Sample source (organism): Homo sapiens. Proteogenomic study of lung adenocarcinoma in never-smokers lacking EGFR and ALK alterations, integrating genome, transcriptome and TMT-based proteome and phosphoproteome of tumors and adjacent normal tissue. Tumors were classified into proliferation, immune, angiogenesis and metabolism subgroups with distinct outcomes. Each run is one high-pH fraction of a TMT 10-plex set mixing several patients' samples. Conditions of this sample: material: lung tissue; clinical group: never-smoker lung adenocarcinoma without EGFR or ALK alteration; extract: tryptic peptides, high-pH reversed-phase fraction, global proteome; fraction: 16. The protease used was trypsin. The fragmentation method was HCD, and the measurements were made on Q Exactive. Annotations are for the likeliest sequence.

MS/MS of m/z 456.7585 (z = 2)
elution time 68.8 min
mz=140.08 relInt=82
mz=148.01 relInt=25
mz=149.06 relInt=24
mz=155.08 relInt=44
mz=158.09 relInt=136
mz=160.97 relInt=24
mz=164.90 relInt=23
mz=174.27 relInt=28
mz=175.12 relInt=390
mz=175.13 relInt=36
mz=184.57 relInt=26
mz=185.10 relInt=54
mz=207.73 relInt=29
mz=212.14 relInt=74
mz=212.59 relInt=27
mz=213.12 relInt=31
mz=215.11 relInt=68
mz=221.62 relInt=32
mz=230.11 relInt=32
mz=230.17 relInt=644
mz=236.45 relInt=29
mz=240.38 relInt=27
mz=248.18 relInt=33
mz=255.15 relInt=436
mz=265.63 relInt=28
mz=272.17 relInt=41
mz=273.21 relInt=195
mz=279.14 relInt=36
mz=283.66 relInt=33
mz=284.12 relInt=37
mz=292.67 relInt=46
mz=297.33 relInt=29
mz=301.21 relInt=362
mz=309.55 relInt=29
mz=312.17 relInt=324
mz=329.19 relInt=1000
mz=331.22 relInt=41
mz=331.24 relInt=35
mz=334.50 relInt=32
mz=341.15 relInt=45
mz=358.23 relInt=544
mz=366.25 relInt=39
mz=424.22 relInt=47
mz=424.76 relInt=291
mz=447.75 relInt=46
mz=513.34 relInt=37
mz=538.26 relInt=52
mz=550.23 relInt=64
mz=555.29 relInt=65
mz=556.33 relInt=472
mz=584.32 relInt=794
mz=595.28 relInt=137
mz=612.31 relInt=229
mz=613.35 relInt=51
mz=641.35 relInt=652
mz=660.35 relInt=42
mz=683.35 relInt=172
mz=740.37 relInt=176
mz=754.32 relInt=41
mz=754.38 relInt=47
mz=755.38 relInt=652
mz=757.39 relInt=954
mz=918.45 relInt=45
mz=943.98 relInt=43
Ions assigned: {"y1 +R": 175.12, "y2 +P": 272.17, "y3 +G": 329.19, "y6 +EGP": 612.31, "b1 +(+229.16)-A": 301.21, "b4 +EGP": 584.32, "b5 +G": 641.35, "y1-NH3": 158.09, "y2-NH3": 255.15, "y3-NH3": 312.17, "y6-NH3": 595.28, "a1": 273.21, "a4": 556.33, "a5": 613.35, "precursor-H2O^2": 447.75, "internal GP": 155.08, "internal EGP": 284.12, "internal EGPG": 341.15, "tag ion": 230.17}
Suggested sequence: (+229.16)-AEGPGPR 35%; or (+229.16)-AGEPGPR 20%; or another sequence or form 45%
These differ by one swap of neighbours.
Neutral mass: 911.502 Da